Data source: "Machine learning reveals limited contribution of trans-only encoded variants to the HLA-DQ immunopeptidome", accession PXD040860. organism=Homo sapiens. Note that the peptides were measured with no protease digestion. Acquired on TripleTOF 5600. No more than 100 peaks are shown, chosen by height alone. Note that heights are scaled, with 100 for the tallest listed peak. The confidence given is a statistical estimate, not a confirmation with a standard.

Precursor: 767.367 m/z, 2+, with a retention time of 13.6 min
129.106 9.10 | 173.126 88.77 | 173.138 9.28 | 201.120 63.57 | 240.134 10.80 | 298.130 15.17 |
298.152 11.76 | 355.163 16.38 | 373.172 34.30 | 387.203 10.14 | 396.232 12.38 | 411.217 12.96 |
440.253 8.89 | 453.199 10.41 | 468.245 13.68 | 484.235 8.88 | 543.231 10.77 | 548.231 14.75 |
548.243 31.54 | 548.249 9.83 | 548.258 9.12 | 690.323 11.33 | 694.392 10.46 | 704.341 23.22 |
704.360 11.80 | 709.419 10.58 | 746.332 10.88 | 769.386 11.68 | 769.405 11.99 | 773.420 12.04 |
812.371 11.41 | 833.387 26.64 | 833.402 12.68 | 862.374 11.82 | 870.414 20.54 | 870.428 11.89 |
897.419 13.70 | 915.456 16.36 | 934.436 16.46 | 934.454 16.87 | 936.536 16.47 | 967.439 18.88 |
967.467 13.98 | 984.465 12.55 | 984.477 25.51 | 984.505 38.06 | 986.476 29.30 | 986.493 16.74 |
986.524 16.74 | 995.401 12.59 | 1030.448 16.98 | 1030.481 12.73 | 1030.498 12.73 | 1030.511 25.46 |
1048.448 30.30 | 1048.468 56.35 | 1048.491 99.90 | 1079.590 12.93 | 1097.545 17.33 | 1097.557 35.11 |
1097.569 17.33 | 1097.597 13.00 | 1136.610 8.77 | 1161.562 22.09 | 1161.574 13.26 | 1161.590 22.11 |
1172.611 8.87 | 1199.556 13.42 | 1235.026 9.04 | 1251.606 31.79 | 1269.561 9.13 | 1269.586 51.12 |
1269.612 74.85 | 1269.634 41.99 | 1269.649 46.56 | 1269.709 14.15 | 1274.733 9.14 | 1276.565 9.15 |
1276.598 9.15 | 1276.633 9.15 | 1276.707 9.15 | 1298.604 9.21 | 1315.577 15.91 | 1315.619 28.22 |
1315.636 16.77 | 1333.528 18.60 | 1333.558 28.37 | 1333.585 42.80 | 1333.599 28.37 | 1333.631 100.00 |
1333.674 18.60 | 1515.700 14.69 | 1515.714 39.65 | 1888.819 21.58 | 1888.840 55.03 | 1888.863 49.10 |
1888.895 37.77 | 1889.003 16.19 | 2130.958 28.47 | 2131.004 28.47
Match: TVGDINTERPGM(+15.99)LD, probability 95%
PTMs: oxidation on M12
Formula: C62H104N18O25S
Monoisotopic mass: 1532.7141 Da
Explained intensity: 33%
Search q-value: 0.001
Source protein: Acyl-CoA-binding protein (DBI, P07108)
Residues: 36-49
Observed mass: 1532.719 Da
Labelled peaks: 173.126 (a2) | 1269.612 (y12-CH4SO) | 201.120 (b2) | 1048.468 (y9) | 1269.586 (b12-H2O) | 1097.557 (y10-CH4SO) | 373.172 (b4) | 548.243 (y5) | 1333.599 (y12) | 833.387 (y7) | 984.477 (y9-CH4SO) | 704.341 (y6) | 1161.562 (y10) | 1030.448 (y9-H2O) | 986.493 (b9) | 934.436 (y8) | 355.163 (b4-H2O) | 1315.577 (y12-H2O) | 468.245 (b5-H2O) | 870.428 (y8-CH4SO) | 769.386 (y7-CH4SO) | 812.371 (b8-H2O) | 240.134 (b3-H2O) | 387.203 (int TER) | 1276.598 (y11) | 484.235 (y5-CH4SO)